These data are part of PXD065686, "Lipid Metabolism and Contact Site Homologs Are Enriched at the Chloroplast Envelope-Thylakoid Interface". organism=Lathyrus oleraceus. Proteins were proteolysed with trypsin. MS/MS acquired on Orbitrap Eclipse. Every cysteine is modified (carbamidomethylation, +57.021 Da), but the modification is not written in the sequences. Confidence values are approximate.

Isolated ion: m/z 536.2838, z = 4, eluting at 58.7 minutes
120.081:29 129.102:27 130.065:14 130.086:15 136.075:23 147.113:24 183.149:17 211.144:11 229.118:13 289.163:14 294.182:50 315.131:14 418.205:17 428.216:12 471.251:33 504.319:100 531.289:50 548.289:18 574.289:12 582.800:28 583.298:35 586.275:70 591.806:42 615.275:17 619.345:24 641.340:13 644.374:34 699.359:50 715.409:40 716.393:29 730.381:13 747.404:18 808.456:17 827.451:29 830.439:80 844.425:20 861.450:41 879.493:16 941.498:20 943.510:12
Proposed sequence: RWQDIKNPGSVNQDPIFK (99%)
Chemical formula: C96H148N28O28 | Calculated mass: 2141.1018 Da | Intensity explained: 65% | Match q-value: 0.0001 | Observed mass: 2141.106 Da
What each peak is:
120.081 29 imm. F
129.102 27 y1-H2O
130.065 14 ?
130.086 15 y1-NH3
136.075 23 ?
147.113 24 y1
183.149 17 int(PI-CO)
211.144 11 int(PI)
229.118 13 int(DI)
289.163 14 ?
294.182 50 y2
315.131 14 ?
418.205 17 ?
428.216 12 ?
471.251 33 b3
504.319 100 y4
531.289 50 ?
548.289 18 b9++
574.289 12 ?
582.800 28 b10-H2O++
583.298 35 b10-NH3++
586.275 70 b4
591.806 42 b10++
615.275 17 ?
619.345 24 y5
641.340 13 b11++
644.374 34 ?
699.359 50 b5
715.409 40 ?
716.393 29 ?
730.381 13 y6-NH3
747.404 18 y6
808.456 17 ?
827.451 29 b6
830.439 80 ?
844.425 20 y7-NH3
861.450 41 y7
879.493 16 ?
941.498 20 b7
943.510 12 ?